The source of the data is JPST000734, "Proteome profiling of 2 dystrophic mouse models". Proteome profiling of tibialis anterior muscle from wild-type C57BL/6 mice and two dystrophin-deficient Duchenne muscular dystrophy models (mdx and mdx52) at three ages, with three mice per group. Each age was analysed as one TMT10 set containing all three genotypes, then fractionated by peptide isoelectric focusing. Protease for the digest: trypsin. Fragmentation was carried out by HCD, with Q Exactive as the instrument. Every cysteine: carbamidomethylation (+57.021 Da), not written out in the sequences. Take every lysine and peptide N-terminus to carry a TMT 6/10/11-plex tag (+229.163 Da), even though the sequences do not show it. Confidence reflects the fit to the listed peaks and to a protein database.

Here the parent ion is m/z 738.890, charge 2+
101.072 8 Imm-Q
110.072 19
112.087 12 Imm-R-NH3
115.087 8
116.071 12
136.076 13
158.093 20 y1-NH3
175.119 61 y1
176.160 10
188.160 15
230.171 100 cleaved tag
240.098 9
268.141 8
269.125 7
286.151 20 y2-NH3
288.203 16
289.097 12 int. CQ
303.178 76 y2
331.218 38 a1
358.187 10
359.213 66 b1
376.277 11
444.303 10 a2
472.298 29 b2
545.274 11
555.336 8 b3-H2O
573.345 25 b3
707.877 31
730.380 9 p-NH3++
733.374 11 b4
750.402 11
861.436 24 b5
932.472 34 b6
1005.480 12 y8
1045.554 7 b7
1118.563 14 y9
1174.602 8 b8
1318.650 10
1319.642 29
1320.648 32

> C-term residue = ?
Arginine [R].

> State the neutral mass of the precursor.
Neutral mass: 1475.765 Da; formula: (m/z − 1.00728) × 2.

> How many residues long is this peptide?
10 residues in total.

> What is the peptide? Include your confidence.
ELTCQALEQR
Estimated confidence: 99%
Not ruled out: none

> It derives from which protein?
Golgin subfamily A member 4 (Golga4, Q91VW5), residues 1857 to 1866.

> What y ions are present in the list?
y1, y2, y8 and y9.